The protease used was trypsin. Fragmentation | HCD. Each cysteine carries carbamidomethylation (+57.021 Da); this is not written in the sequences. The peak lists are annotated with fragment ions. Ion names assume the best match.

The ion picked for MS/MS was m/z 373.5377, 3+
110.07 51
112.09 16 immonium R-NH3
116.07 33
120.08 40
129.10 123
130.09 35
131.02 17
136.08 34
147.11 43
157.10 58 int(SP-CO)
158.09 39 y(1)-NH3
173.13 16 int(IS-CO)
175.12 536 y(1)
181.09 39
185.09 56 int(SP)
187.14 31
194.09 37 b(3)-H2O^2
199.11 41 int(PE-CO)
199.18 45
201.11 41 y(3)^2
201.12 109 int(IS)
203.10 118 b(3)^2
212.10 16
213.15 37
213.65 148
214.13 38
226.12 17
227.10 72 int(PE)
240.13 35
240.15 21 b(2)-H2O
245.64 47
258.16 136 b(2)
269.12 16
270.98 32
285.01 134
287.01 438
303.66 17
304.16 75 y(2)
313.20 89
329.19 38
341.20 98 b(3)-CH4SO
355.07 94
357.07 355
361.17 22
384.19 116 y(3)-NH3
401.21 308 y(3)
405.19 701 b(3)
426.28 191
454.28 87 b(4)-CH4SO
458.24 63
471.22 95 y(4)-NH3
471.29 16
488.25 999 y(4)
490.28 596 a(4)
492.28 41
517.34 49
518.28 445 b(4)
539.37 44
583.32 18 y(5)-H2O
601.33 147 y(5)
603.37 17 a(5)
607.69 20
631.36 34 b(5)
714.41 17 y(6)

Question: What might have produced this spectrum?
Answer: RTM(ox)IISPER [99%]

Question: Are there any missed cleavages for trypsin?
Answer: 1 found, after R1.

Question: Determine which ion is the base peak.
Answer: mz=488.25; ion=y(4); description=the last 4 residues (SPER), charge 1+